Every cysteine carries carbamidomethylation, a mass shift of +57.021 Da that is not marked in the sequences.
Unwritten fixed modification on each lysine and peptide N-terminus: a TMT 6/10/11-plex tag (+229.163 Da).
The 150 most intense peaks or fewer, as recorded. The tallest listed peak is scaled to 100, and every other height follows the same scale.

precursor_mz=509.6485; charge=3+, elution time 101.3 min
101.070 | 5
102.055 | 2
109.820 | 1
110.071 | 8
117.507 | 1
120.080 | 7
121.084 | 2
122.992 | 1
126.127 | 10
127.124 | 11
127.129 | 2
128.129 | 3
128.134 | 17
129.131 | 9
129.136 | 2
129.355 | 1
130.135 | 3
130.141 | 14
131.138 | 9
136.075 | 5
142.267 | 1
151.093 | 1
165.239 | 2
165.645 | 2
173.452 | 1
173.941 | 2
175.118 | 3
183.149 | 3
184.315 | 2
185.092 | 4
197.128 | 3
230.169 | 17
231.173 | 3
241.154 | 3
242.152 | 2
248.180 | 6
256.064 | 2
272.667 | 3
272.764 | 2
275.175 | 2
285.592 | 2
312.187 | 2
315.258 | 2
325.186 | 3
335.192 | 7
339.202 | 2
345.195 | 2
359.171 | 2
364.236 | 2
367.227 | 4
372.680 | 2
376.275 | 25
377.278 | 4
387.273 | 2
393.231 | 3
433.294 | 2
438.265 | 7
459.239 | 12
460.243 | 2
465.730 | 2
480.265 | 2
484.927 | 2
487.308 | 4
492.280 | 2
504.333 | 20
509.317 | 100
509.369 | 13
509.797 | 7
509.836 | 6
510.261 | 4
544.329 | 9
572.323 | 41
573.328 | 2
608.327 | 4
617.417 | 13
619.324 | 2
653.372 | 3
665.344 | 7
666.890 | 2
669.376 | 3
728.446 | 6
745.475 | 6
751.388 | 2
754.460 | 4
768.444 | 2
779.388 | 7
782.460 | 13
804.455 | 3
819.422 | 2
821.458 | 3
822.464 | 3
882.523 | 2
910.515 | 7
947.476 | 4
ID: DNLPIQIQK
Conf.: firm
Elemental formula: C63[13C]8H121N15[15N]2O19; Calculated monoisotopic mass: 1525.9234 Da; Error: +0.2 ppm; Cleavages seen: 8 of 8; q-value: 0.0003; From protein: Spermatid perinuclear RNA-binding protein (STRBP, A0ABI7XBW9); Location: 123-131; Organism: Felis catus; Precursor neutral mass: 1525.924 Da; Stretches of unproven order: none
What each peak is: 101.070 = Q immonium | 126.127 = reporter | 127.124 = reporter | 127.129 = reporter | 128.129 = reporter | 128.134 = reporter | 129.131 = reporter | 129.136 = reporter | 130.135 = reporter | 130.141 = reporter | 131.138 = reporter | 230.169 = cleaved tag | 231.173 = cleaved tag M+1 | 242.152 = internal IQ | 325.186 = internal NLP | 339.202 = internal PIQ | 345.195 = b1 | 376.275 = y1 | 377.278 = y1 M+1 | 459.239 = b2 | 460.243 = b2 M+1 | 487.308 = y2-NH3 | 504.333 = y2 | 544.329 = a3 | 572.323 = b3 | 573.328 = b3 M+1 | 617.417 = y3 | 669.376 = b4 | 728.446 = y4-NH3 | 745.475 = y4 | 754.460 = a5 | 782.460 = b5 | 882.523 = a6 | 910.515 = b6

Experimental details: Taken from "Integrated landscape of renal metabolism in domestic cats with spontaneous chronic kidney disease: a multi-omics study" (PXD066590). Source organism: Felis catus. Digestion: trypsin. Source instrument: Orbitrap Fusion Lumos.